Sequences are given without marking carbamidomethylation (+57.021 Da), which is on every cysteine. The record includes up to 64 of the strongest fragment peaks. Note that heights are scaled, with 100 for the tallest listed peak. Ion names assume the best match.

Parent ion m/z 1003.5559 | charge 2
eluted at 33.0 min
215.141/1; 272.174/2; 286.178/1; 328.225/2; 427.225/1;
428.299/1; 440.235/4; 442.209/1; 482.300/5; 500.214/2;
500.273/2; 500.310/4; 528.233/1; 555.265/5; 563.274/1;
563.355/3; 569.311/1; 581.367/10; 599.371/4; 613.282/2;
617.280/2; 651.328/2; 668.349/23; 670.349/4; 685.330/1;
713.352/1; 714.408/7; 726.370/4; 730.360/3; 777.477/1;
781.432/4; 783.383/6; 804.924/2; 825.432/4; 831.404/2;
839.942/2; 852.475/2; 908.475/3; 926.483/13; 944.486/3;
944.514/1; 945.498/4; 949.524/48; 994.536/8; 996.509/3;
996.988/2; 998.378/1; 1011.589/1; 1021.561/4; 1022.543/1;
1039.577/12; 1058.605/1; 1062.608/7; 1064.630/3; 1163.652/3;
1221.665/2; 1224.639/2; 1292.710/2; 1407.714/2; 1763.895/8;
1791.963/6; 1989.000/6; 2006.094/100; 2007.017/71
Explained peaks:
215.14  b2
286.18  int. LAT
328.23  b3
482.30  b5-H2O
500.31  b5
581.37  b6-H2O
599.37  b6
651.33  y6-NH3
668.35  y6
714.41  b7
781.43  y7
825.43  b8-H2O
839.94  y16++
852.48  y8
926.48  b9-H2O
944.49  b9
944.51  y18-NH3++
949.52  y9
994.54  precursor-H2O++
1039.58  b10-H2O
1062.61  y10
1163.65  y11
1292.71  y12
1407.71  y13
1791.96  y17
2006.09  precursor
Top candidate: TLLATVDETIPALPASTHR
Match probability: 0.99
Formula: C88H148N24O29
Precursor error: +6.4 ppm
Bonds covered: 11 of 18
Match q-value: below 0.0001
Protein: Focal adhesion kinase 1 (Ptk2, P34152)

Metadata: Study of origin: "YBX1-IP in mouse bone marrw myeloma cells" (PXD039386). Sample source (organism): Mus musculus. Sample details: material: bone marrow myeloma cells; treatment: immunoprecipitation with anti-YBX1 antibody; extract: YBX1 immunoprecipitate, in-gel trypsin digest. The peptides come from proteins digested with trypsin. Acquisition details: instrument Q Exactive HF, fragmentation CID.